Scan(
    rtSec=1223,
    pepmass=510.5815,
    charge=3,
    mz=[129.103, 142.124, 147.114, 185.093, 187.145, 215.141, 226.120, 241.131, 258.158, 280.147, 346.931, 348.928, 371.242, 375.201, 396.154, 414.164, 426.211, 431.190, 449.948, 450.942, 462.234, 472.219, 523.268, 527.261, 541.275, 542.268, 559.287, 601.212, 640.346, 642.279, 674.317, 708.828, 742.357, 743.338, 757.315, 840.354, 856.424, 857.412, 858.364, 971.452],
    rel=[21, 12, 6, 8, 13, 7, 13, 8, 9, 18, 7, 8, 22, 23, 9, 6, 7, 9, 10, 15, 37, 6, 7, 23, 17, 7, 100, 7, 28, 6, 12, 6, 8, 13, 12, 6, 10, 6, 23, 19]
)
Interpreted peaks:
| m/z | ion |
|---|---|
| 147.11 | y1 |
| 375.20 | y4 |
| 462.23 | y5 |
| 559.29 | y6 |
| 280.15 | y6²⁺ |
| 674.32 | y7 |
| 708.83 | y14²⁺ |
| 215.14 | b2 |
| 371.24 | b3 |
| 640.35 | b6 |
| 856.42 | b8 |
| 971.45 | b9 |
| 129.10 | y1-H2O |
| 541.28 | y6-H2O |
| 542.27 | y6-NH3 |
| 187.15 | a2 |
| 185.09 | int(PS) |
| 258.16 | int(TR) |
| 426.21 | int(RPGN[+0.9840]) |
| 601.21 | int(PGN[+0.9840]TDD) |
Hits:
- ITRPGN[+0.9840]TDDPSGGNK, firm, 99%
PTMs: deamidation on N6
Chemical formula: C61H100N20O26
Precursor error: +7.1 ppm
Intensity explained: 65%
From protein: Heterogeneous nuclear ribonucleoprotein L-like (HNRNPLL, Q8WVV9)
Protein's organism: Homo sapiens
Measured neutral mass: 1528.723 Da

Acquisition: Organism: Homo sapiens. The peptides come from proteins digested with trypsin. Frag. method: HCD.